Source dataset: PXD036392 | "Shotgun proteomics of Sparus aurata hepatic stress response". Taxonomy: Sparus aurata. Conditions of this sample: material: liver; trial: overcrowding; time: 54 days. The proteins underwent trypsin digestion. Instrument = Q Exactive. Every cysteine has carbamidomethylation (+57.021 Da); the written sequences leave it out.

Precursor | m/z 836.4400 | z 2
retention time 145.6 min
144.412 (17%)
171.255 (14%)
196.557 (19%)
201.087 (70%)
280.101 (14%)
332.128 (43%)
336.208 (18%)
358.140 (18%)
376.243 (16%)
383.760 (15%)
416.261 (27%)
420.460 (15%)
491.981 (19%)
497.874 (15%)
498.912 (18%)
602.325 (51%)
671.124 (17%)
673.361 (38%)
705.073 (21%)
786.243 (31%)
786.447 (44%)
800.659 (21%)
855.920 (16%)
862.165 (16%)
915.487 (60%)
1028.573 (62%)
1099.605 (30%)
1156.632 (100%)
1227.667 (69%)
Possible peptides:
  EAMLAGALEIAGEIAGR	confident
Mods: none
Theoretical neutral mass: 1670.8662 Da
Error: -0.4 ppm
Intensity explained: 65%
Backbone bonds with an ion: 11 of 16
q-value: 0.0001
Source protein: Delta(3,5)-Delta(2,4)-dienoyl-CoA isomerase, mitochondrial (ECH1, A0A671US24)
Residues: 228-244
Species: Sparus aurata
Observed mass: 1670.865 Da
Annotation: 201.087 (b2), 332.128 (b3), 416.261 (y4), 602.325 (y6), 673.361 (y7), 786.447 (y8), 915.487 (y9), 1028.573 (y10), 1099.605 (y11), 1156.632 (y12), 1227.667 (y13)